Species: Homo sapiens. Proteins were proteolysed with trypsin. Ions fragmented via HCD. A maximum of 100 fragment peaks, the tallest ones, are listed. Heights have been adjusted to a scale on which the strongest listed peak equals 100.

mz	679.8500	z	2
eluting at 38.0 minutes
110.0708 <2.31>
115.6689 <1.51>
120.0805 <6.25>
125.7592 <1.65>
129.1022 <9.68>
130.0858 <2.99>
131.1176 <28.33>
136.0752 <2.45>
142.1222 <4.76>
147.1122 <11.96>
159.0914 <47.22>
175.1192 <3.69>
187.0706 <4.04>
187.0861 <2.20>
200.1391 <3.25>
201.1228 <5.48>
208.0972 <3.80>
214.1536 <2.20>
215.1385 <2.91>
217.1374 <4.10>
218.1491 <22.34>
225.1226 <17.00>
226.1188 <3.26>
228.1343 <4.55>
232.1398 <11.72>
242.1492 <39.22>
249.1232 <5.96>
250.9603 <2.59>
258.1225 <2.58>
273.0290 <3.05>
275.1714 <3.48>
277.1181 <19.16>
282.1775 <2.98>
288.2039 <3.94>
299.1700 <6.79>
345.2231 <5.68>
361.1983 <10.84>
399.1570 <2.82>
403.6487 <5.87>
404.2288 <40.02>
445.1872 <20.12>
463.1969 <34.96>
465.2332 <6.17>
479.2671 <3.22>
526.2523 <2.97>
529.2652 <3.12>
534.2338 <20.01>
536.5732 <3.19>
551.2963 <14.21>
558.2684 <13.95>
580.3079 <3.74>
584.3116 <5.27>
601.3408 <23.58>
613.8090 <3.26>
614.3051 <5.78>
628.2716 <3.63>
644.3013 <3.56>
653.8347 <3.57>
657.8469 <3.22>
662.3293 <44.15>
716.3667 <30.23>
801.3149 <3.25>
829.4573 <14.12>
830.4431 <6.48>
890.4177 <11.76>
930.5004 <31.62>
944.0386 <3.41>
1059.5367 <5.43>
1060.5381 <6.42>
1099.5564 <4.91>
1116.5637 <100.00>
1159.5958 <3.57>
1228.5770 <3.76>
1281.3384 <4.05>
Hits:
1. LQGETLDQQLGR with an M+1 precursor (90%)
Elemental formula: C56H96N18O21; Calculated mass: 1356.6997 Da; Intensity explained: 39%; Protein: NPC intracellular cholesterol transporter 1 (NPC1, O15118); Location: 715-726; Taxon: Homo sapiens; Precursor neutral mass: 1357.685 Da (M+1 peak); Stretches of unproven order: L1-Q2
Peak labels:
mz,ion
175.1192,y1
232.1398,y2
345.2231,y3
601.3408,y5
716.3667,y6
829.4573,y7
930.5004,y8
1059.5367,y9
1116.5637,y10
242.1492,b2
299.1700,b3
529.2652,b5
584.3116,y5-17
613.8090,y11-18^2
614.3051,y11-17^2
225.1226,b2-17
214.1536,a2
1060.5381,y9 iso1